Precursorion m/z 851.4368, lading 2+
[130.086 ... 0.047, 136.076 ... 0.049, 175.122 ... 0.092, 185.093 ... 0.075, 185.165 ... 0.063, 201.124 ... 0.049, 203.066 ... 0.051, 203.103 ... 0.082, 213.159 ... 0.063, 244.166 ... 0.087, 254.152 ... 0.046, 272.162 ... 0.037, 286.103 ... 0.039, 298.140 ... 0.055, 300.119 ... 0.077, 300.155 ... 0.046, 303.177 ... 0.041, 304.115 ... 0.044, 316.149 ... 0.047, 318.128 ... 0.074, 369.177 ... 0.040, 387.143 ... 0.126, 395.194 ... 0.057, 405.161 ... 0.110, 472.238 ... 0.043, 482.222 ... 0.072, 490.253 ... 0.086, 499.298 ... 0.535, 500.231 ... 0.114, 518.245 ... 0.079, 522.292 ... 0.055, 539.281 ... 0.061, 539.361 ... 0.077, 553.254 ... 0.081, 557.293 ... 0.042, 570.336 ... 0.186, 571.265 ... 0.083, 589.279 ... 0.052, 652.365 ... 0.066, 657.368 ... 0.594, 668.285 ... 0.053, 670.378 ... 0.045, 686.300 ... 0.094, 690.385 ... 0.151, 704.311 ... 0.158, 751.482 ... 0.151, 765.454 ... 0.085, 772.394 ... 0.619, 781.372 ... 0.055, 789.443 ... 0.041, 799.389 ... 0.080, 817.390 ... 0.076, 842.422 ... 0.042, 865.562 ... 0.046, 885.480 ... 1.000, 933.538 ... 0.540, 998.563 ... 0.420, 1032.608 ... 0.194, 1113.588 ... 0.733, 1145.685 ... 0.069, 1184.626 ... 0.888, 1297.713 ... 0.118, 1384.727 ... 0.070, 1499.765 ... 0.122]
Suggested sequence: TTDSLADILDSAPVQR (99%)
Modified residues: none; Chemical formula: C71H120N20O28; Calculated mass: 1700.8581 Da; Intensity explained: 75%; Bond coverage: 13 of 15; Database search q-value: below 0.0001; Protein: SART-1 protein (SMACR_06216, A0A8S8ZSS8); Protein positions: 246-261; Precursor neutral mass: 1700.859 Da; Order not shown by the fragments: P13-V14
Ions assigned:
[130.086 ... 0.047 (?), 136.076 ... 0.049 (?), 175.122 ... 0.092 (y1), 185.093 ... 0.075 (b2-H2O), 185.165 ... 0.063 (?), 201.124 ... 0.049 (int(SL)), 203.066 ... 0.051 (int(DS)), 203.103 ... 0.082 (b2), 213.159 ... 0.063 (?), 244.166 ... 0.087 (?), 254.152 ... 0.046 (int(SLA-H2O)), 272.162 ... 0.037 (int(SLA)), 286.103 ... 0.039 (int(TDS-H2O)), 298.140 ... 0.055 (int(DSL-H2O)), 300.119 ... 0.077 (b3-H2O), 300.155 ... 0.046 (int(LAD)), 303.177 ... 0.041 (y2), 304.115 ... 0.044 (int(TDS)), 316.149 ... 0.047 (int(DSL)), 318.128 ... 0.074 (b3), 369.177 ... 0.040 (?), 387.143 ... 0.126 (?), 395.194 ... 0.057 (?), 405.161 ... 0.110 (b4), 472.238 ... 0.043 (?), 482.222 ... 0.072 (?), 490.253 ... 0.086 (a5), 499.298 ... 0.535 (y4), 500.231 ... 0.114 (b5-H2O), 518.245 ... 0.079 (b5), 522.292 ... 0.055 (?), 539.281 ... 0.061 (?), 539.361 ... 0.077 (?), 553.254 ... 0.081 (?), 557.293 ... 0.042 (y10++), 570.336 ... 0.186 (y5), 571.265 ... 0.083 (b6-H2O), 589.279 ... 0.052 (b6), 652.365 ... 0.066 (?), 657.368 ... 0.594 (y6), 668.285 ... 0.053 (?), 670.378 ... 0.045 (?), 686.300 ... 0.094 (b7-H2O), 690.385 ... 0.151 (?), 704.311 ... 0.158 (b7), 751.482 ... 0.151 (?), 765.454 ... 0.085 (?), 772.394 ... 0.619 (y7), 781.372 ... 0.055 (?), 789.443 ... 0.041 (?), 799.389 ... 0.080 (b8-H2O), 817.390 ... 0.076 (b8), 842.422 ... 0.042 (parent-H2O++), 865.562 ... 0.046 (?), 885.480 ... 1.000 (y8), 933.538 ... 0.540 (?), 998.563 ... 0.420 (y9), 1032.608 ... 0.194 (?), 1113.588 ... 0.733 (y10), 1145.685 ... 0.069 (?), 1184.626 ... 0.888 (y11), 1297.713 ... 0.118 (y12), 1384.727 ... 0.070 (y13), 1499.765 ... 0.122 (y14)]
Probably mixed in: LVADGTIVPAPEPVVPK/2 at m/z 851.49, with b2 213.159, y2 244.166, b7 670.378, y7 765.454, y9 933.538, y10 1032.608, y11 1145.685

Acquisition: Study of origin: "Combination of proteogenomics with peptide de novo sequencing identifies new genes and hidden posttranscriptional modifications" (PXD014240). The biological material was derived from Sordaria macrospora. Recorded for this sample: strain: R19027 (wild type); genotype: wild type; genome: PRJNA391581; material: mycelium; time: 7 days; medium: BMM liquid medium; method: trypsin digestion, pH 8. Proteolysis: trypsin.